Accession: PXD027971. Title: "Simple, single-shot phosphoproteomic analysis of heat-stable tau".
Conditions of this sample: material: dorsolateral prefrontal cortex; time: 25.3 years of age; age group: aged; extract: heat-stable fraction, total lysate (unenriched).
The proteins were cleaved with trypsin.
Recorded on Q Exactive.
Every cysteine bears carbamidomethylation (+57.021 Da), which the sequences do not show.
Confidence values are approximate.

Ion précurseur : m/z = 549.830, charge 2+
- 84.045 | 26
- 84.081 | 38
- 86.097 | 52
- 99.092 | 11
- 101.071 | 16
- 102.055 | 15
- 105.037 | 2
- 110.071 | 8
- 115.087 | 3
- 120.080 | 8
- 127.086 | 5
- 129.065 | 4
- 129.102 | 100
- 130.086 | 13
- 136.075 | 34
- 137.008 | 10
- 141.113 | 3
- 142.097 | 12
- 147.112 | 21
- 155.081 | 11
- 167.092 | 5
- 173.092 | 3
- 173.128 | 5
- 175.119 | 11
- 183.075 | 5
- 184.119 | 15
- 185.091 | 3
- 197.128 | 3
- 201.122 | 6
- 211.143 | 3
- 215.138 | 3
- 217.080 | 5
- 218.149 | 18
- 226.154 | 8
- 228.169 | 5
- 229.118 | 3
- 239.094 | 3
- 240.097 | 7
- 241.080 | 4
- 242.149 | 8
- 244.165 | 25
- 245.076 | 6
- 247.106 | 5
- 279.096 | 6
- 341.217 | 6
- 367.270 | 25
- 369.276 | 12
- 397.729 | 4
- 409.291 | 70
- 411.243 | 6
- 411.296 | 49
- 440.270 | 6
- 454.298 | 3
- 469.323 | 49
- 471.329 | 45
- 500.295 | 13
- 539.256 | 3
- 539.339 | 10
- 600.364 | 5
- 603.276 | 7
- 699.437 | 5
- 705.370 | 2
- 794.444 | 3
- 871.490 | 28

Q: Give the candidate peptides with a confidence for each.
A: VKGDVGVSLPK
Match probability: 99%

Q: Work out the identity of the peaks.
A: y1+ 147.112, y2+ 244.165, y6+ 600.364, y7+ 699.437, y9+ 871.490, y10++ 500.295, b2+ 228.169, y1-H2O+ 129.102, y1-NH3+ 130.086, y2-H2O+ 226.154, y7-H2O++ 341.217, b2-NH3+ 211.143, imm K-NH3 84.081, imm L/I 86.097

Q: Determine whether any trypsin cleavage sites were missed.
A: 1: after K2.